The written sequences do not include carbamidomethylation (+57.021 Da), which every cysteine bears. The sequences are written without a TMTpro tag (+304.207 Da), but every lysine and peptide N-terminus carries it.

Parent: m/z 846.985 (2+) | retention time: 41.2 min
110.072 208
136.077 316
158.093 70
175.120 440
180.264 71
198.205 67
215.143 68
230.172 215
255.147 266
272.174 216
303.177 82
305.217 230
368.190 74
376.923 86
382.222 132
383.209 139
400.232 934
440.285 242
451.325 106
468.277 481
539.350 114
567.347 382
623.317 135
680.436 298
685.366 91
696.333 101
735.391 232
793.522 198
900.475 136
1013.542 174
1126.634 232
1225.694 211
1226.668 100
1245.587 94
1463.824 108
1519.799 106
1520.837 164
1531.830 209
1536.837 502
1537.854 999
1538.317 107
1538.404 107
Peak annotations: 175.120 [y1] | 272.174 [y2] | 400.232 [y3] | 685.366 [y6] | 1013.542 [y9] | 1126.634 [y10] | 1225.694 [y11] | 468.277 [b1] | 567.347 [b2] | 680.436 [b3] | 793.522 [b4] | 158.093 [y1-NH3] | 255.147 [y2-NH3] | 382.222 [y3-H2O] | 383.209 [y3-NH3] | 440.285 [a1] | 539.350 [a2] | 136.077 [Imm-Y] | 305.217 [intact tag]
Call: YVIISQGLDQPR
Reliability: very high
Formula: C70[13C]7H126N18[15N]2O22
Intensity explained: 56%
Bonds covered: 8 of 11
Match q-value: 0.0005
Source protein: Low-density lipoprotein receptor-related protein 1B (Lrp1b, Q9JI18)
Residues: 1988-1999
Protein's organism: Mus musculus
Measured neutral mass: 1691.955 Da
Stretches of unproven order: S5-Q6, G7-D9

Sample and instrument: The sample was sourced from Mus musculus. Sample conditions: material: medial prefrontal cortex. Digestion was done with trypsin. Spectrometer: Orbitrap Fusion Lumos.